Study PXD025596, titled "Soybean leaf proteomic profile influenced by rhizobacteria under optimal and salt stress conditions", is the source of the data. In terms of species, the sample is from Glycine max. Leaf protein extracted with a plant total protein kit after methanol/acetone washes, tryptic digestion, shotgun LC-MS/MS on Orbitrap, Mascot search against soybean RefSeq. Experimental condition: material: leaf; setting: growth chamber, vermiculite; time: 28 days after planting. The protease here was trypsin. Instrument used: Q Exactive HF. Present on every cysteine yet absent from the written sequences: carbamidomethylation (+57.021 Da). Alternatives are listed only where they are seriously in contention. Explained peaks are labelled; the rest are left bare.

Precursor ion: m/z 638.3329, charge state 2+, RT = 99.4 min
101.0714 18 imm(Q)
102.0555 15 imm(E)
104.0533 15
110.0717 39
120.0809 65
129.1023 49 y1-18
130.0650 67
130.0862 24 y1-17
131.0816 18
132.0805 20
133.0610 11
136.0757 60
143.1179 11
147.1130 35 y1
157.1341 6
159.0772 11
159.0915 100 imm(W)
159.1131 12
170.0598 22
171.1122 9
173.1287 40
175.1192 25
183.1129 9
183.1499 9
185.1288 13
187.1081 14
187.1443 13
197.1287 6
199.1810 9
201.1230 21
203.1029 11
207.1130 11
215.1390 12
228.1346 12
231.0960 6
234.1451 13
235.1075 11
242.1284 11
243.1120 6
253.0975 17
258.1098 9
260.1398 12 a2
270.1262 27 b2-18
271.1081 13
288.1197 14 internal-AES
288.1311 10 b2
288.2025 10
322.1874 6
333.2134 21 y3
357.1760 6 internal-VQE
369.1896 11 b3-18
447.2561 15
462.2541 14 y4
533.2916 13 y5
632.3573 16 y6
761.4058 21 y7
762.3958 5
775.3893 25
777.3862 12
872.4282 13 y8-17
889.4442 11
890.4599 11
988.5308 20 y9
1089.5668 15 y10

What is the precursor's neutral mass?
Take the m/z, subtract 1.00728, multiply what remains by 2, and you get 1274.651 Da.

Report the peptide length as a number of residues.
The peptide has 11 residues.

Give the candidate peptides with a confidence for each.
  WTVQEVAESVK (secure, 99%)

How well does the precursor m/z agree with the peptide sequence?
A theoretical m/z of 638.3326 puts the error at +0.5 ppm.